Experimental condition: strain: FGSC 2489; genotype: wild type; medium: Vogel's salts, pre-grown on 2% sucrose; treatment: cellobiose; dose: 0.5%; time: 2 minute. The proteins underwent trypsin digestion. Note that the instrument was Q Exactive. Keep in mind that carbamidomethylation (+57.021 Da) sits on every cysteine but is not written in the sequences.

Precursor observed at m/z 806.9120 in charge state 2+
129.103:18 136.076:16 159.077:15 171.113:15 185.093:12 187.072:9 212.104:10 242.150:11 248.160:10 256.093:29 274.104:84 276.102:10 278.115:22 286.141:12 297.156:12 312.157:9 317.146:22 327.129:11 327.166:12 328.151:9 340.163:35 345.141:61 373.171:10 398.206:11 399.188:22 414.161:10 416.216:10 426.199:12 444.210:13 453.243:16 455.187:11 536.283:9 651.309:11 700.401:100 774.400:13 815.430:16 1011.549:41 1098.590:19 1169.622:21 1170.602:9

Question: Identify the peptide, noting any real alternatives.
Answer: ASDAVASPVDPNQITK
Certainty: 99%
Other candidates: none close

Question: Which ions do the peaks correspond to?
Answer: y1-H2O at 129.103, b2 at 159.077, internal AV at 171.113, internal SP at 185.093, internal DA at 187.072, internal PN at 212.104, internal QI at 242.150, y2 at 248.160, b3-H2O at 256.093, b3 at 274.104, internal DAV at 286.141, internal PVD at 312.157, a4 at 317.146, b4-H2O at 327.129, internal PNQ at 340.163, b4 at 345.141, internal SDAV at 373.171, internal SPVD at 399.188, a5 at 416.216, b5-H2O at 426.199, b5 at 444.210, internal DPNQ at 455.187, internal PVDPNQ at 651.309, y6 at 700.401, y7 at 815.430, y9 at 1011.549, y10 at 1098.590, y11 at 1169.622

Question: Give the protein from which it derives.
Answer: Ribosomal L1 domain-containing protein 1 (NCU11321, A7UWT0), residues 10 to 25.

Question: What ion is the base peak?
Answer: The peak at m/z 700.401 is assigned to y6, which represents the last 6 residues (PNQITK), charge 1+.

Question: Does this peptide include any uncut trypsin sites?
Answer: No site was missed.

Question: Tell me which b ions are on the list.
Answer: b2, b3, b4 and b5.